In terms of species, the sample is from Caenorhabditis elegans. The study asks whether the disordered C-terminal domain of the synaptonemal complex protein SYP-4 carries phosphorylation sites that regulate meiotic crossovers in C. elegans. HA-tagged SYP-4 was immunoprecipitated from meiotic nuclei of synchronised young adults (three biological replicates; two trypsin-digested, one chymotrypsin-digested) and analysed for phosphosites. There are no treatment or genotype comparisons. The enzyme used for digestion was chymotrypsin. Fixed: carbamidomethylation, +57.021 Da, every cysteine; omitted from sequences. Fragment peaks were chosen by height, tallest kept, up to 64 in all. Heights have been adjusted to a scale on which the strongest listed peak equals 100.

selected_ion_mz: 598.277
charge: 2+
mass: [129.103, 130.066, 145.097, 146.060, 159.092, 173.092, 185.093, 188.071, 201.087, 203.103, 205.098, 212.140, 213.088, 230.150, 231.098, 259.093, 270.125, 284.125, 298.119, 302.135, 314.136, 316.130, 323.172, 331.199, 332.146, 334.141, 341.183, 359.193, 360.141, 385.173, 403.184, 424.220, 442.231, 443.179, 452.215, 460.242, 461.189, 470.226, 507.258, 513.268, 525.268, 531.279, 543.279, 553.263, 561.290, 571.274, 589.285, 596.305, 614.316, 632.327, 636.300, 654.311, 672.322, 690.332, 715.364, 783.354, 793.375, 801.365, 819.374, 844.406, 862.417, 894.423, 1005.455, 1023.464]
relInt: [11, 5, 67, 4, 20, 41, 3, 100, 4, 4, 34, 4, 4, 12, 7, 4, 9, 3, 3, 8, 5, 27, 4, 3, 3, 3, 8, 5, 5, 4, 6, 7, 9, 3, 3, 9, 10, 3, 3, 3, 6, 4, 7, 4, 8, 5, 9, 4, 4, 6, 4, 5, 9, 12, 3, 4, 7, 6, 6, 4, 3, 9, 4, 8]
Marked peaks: 145.097 = a2, 159.092 = W immonium, 173.092 = b2, 185.093 = internal-TT-18, 201.087 = internal-AE, 203.103 = internal-TT, 205.098 = y1, 212.140 = internal-TK-18, 213.088 = internal-ET-18, 230.150 = internal-TK, 231.098 = internal-ET, 259.093 = internal-EE, 284.125 = b3-18, 302.135 = b3, 314.136 = internal-TTE-18, 316.130 = y2-18, 331.199 = internal-TKT, 332.146 = internal-TTE, 334.141 = y2, 341.183 = internal-ETK-18, 359.193 = internal-ETK, 360.141 = internal-TEE, 385.173 = b4-18, 403.184 = b4, 460.242 = internal-ETKT, 461.189 = internal-TTEE, 513.268 = b5-18, 531.279 = b5, 614.316 = b6-18, 632.327 = b6, 715.364 = b7-18, 793.375 = y6, 844.406 = b8-18, 862.417 = b8, 894.423 = y7, 1005.455 = y8-18, 1023.464 = y8
Call: TAETKTTEEW
Probability: 99%
Modified residues: none; Formula: C51H78N12O21; Monoisotopic mass: 1194.5404 Da; Explained intensity: 58%; Backbone bonds with an ion: 7 of 9; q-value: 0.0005; Taxon: Caenorhabditis elegans; Precursor neutral mass: 1194.539 Da; Residues the ladder does not order: T1-A2, T7-E8